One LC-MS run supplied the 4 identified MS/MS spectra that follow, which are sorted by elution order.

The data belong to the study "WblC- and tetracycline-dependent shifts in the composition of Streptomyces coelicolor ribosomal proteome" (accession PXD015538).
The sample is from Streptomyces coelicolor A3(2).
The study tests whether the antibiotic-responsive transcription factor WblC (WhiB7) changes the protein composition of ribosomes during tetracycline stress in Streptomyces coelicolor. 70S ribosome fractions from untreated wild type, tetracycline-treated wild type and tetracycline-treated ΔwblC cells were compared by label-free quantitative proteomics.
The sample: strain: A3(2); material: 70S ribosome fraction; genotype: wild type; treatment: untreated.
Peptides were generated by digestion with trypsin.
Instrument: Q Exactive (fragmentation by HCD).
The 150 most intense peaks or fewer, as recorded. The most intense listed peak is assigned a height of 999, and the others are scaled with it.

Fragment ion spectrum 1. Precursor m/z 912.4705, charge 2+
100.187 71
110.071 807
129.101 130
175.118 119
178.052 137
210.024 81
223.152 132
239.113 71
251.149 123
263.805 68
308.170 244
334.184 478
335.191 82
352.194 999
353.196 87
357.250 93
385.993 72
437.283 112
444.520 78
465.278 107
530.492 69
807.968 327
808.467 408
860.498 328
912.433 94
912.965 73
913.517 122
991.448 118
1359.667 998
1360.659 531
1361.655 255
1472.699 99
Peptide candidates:
* LTHIPTGIVVSC[Carbamidomethyl]QNER	90%
Fragment matches: 175.118 (y_1 +R), 991.448 (y_8), 1359.667 (y_12), 352.194 (b_3 +LTH), 465.278 (b_4 +I), 334.184 (b_3-H2O), 437.283 (a_4), 223.152 (internal HI-CO), 239.113 (internal TH), 251.149 (internal HI), 110.071 (immonium H), 335.191 (b_3-H2O iso1), 353.196 (b_3 iso1), 1360.659 (y_12 iso1), 1361.655 (y_12 iso2)

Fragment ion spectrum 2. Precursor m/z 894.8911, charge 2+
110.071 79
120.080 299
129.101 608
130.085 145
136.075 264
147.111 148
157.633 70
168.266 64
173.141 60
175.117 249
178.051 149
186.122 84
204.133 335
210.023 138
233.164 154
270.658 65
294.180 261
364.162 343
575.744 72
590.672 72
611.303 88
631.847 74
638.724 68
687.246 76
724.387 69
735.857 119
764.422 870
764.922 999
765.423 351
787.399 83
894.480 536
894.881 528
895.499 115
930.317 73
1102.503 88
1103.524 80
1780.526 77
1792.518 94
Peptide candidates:
* IFGPTRDWEC[Carbamidomethyl]YC[Carbamidomethyl]GK	90%
Fragment matches: 147.111 (y_1 +K), 204.133 (y_2 +G), 364.162 (y_3 +C[Carbamidomethyl]), 687.246 (y_5 +C[Carbamidomethyl]Y), 787.399 (b_7), 1102.503 (b_9 +WE), 129.101 (y_1-H2O), 130.085 (y_1-NH3), 186.122 (y_2-H2O), 233.164 (a_2), 894.881 (precursor²⁺), 120.080 (immonium F), 136.075 (immonium Y)

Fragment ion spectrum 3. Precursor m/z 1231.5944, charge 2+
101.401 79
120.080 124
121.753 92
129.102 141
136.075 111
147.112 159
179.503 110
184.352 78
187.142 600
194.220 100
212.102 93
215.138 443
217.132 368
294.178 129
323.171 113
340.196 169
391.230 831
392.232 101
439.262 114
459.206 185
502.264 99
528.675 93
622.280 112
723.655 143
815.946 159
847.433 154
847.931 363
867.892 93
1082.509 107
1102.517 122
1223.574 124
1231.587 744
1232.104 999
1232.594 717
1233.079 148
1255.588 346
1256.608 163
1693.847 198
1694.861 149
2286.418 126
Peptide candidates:
* TLEDYFPNKVHQQEVNEPFK	90%
Fragment matches: 147.112 (y_1 +K), 294.178 (y_2 +F), 391.230 (y_3 +P), 1255.588 (y_10), 1693.847 (y_14), 847.433 (y_14²⁺), 215.138 (b_2 +TL), 459.206 (b_4 +ED), 622.280 (b_5 +Y), 129.102 (y_1-H2O), 502.264 (y_4-H2O), 187.142 (a_2), 1231.587 (precursor²⁺), 212.102 (internal PN), 340.196 (internal PNK), 439.262 (internal PNKV), 120.080 (immonium F), 136.075 (immonium Y), 392.232 (y_3 iso1), 1694.861 (y_14 iso1)

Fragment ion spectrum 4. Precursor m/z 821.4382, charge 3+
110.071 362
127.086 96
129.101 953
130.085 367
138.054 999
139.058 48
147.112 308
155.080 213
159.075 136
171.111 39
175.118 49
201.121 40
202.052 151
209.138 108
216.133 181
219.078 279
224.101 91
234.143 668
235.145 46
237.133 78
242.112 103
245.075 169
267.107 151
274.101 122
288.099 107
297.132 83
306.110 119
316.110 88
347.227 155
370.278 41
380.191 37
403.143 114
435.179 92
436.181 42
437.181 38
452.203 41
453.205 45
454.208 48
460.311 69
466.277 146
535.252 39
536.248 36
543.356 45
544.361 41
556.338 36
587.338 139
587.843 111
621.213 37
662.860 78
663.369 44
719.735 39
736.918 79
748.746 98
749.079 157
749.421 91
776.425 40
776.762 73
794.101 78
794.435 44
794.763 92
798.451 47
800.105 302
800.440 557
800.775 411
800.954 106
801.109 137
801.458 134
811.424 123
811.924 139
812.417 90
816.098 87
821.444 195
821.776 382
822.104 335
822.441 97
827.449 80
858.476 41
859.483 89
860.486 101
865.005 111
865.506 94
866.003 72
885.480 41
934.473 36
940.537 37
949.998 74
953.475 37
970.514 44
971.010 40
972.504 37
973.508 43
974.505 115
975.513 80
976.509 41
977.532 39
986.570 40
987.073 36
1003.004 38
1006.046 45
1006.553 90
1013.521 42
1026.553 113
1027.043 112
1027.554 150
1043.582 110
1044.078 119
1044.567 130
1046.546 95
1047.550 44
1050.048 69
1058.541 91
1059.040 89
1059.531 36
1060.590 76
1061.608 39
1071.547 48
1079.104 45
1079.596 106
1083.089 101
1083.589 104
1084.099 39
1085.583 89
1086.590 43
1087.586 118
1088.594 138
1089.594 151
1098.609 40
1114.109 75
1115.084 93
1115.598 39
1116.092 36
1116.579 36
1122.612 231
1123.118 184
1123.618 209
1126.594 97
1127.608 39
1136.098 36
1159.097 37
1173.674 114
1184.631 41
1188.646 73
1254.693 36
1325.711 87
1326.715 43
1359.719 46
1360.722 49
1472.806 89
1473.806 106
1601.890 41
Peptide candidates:
* AM[Oxidation]SADEIKKLADLESREVLLSK	99%
Fragment matches: 147.112 (y_1 +K), 234.143 (y_2 +S), 347.227 (y_3 +L), 460.311 (y_4 +L), 466.277 (y_8²⁺), 1060.590 (y_9 +E), 1173.674 (y_10 +L), 587.338 (y_10²⁺), 1359.719 (y_12 +AD), 1472.806 (y_13 +L), 736.918 (y_13²⁺), 800.954 (y_14²⁺ +K), 865.005 (y_15²⁺ +K), 1043.582 (y_18²⁺ +DEI), 1079.104 (y_19²⁺ +A), 719.735 (y_19³⁺), 1122.612 (y_20²⁺ +S), 748.746 (y_20³⁺), 219.078 (b_2 +AM[Oxidation]), 306.110 (b_3 +S), 621.213 (b_6 +ADE), 1058.541 (b_19²⁺), 1115.084 (b_20²⁺ +L), 129.101 (y_1-H2O), 130.085 (y_1-NH3), 216.133 (y_2-H2O), 1114.109 (y_20-NH3²⁺), 155.080 (b_2-CH4SO), 242.112 (b_3-CH4SO), 288.099 (b_3-H2O), 1050.048 (b_19-NH3²⁺), 800.105 (precursor-CH4SO³⁺), 274.101 (internal SAD), 316.110 (internal ADE), 370.278 (internal IKK), 403.143 (internal SADE), 235.145 (y_2 iso1), 587.843 (y_10²⁺ iso1), 749.079 (y_20³⁺ iso1), 749.421 (y_20³⁺ iso2), 800.440 (precursor-CH4SO³⁺ iso1), 800.775 (precursor-CH4SO³⁺ iso2), 801.109 (precursor-CH4SO³⁺ iso3), 801.458 (y_14²⁺ iso1), 865.506 (y_15²⁺ iso1), 866.003 (y_15²⁺ iso2), 1044.078 (y_18²⁺ iso1), 1059.040 (b_19²⁺ iso1), 1123.118 (y_20²⁺ iso1), 1123.618 (y_20²⁺ iso2), 1360.722 (y_12 iso1), 1473.806 (y_13 iso1)